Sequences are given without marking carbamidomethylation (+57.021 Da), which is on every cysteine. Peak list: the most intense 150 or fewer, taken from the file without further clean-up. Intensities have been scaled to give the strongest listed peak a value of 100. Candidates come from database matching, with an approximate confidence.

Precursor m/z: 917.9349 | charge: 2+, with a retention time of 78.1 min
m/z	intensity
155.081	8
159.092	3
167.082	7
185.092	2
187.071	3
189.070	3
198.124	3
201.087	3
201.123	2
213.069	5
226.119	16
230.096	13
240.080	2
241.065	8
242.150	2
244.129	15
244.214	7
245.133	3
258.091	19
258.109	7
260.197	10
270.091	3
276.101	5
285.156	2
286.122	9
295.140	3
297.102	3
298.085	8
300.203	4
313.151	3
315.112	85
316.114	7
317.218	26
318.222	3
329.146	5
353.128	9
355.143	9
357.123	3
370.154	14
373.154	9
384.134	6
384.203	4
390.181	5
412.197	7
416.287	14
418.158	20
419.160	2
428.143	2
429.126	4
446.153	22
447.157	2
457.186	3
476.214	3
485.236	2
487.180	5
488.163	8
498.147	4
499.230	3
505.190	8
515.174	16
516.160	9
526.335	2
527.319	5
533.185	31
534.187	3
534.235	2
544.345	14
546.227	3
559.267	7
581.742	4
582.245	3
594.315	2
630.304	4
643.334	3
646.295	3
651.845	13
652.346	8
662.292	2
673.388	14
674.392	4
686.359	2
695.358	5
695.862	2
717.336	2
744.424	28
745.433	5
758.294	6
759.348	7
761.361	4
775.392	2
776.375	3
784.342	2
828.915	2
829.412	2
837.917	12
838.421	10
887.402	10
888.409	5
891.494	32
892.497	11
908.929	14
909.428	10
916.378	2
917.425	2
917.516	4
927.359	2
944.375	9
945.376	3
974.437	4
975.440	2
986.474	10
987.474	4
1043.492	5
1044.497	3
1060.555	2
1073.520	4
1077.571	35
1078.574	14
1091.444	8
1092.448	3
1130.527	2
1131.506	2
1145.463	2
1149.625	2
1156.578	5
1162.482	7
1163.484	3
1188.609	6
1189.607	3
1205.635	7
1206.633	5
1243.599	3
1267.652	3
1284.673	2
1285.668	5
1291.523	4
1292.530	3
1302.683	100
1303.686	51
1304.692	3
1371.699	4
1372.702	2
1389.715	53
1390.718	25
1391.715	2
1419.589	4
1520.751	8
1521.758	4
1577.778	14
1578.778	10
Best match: CPGMSPQWFAEQVGIK
Probability correct: 99%
Could also be: none close
Modified residues: only the fixed ones
Elemental formula: C82H123N21O23S2
Monoisotopic mass: 1833.8542 Da
Error: +0.6 ppm
Matched intensity: 80%
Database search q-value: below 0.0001
Peak assignments: 155.081 [int PG], 159.092 [immonium W], 167.082 [int SP-H2O], 185.092 [int SP], 189.070 [int GM], 198.124 [int PQ-CO], 201.087 [int AE], 226.119 [int PQ], 230.096 [a(2)], 240.080 [b(2)-H2O], 258.091 [b(2)], 258.109 [int EQ], 260.197 [y(2)], 276.101 [int GMS], 285.156 [int QVG], 286.122 [int PGM], 295.140 [int SPQ-H2O], 297.102 [b(3)-H2O], 313.151 [int SPQ], 315.112 [b(3)], 316.114 [b(3) isotope], 317.218 [y(3)], 318.222 [y(3) isotope], 329.146 [int AEQ], 373.154 [int PGMS], 412.197 [int PQW], 416.287 [y(4)], 418.158 [a(4)], 419.160 [a(4) isotope], 428.143 [b(4)-H2O], 446.153 [b(4)], 447.157 [b(4) isotope], 476.214 [int FAEQ], 499.230 [int SPQW], 505.190 [a(5)], 515.174 [b(5)-H2O], 527.319 [y(5)-NH3], 533.185 [b(5)], 534.187 [b(5) isotope], 534.235 [int WFAE], 544.345 [y(5)], 559.267 [int PQWF], 594.315 [y(10)-H2O++], 630.304 [int PQWFA], 643.334 [y(11)-NH3++], 651.845 [y(11)++], 652.346 [y(11)++ isotope], 673.388 [y(6)], 674.392 [y(6) isotope], 686.359 [y(12)-H2O++], 695.358 [y(12)++], 695.862 [y(12)++ isotope], 744.424 [y(7)], 745.433 [y(7) isotope], 758.294 [b(7)], 759.348 [int PQWFAE], 828.915 [y(15)-H2O++], 829.412 [y(15)-H2O++ isotope], 837.917 [y(15)++], 838.421 [y(15)++ isotope], 891.494 [y(8)], 892.497 [y(8) isotope], 908.929 [parent-H2O++], 909.428 [parent-H2O++ isotope], 916.378 [a(8)], 944.375 [b(8)], 945.376 [b(8) isotope], 1060.555 [y(9)-NH3], 1077.571 [y(9)], 1078.574 [y(9) isotope], 1091.444 [b(9)], 1092.448 [b(9) isotope], 1145.463 [b(10)-NH3], 1162.482 [b(10)], 1163.484 [b(10) isotope], 1188.609 [y(10)-NH3], 1189.607 [y(10)-NH3 isotope], 1205.635 [y(10)], 1206.633 [y(10) isotope], 1284.673 [y(11)-H2O], 1285.668 [y(11)-NH3], 1291.523 [b(11)], 1292.530 [b(11) isotope], 1302.683 [y(11)], 1303.686 [y(11) isotope], 1304.692 [y(11) 2nd isotope], 1371.699 [y(12)-H2O], 1372.702 [y(12)-H2O isotope], 1389.715 [y(12)], 1390.718 [y(12) isotope], 1391.715 [y(12) 2nd isotope], 1419.589 [b(12)], 1520.751 [y(13)], 1521.758 [y(13) isotope], 1577.778 [y(14)], 1578.778 [y(14) isotope]

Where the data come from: Species sampled: Entamoeba histolytica HM-1:IMSS. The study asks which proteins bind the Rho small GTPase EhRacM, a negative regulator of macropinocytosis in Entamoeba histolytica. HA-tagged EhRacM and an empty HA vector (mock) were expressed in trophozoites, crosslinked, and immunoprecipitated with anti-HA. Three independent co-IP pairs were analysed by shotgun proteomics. Recorded for this sample: strain: HM-1:IMSS; material: trophozoites; genotype: empty vector (pEhEx-HA mock); treatment: DSP crosslinking; medium: BIS medium; extract: anti-HA co-immunoprecipitation eluate. The digesting enzyme was trypsin. Spectrometer: Orbitrap Fusion Lumos.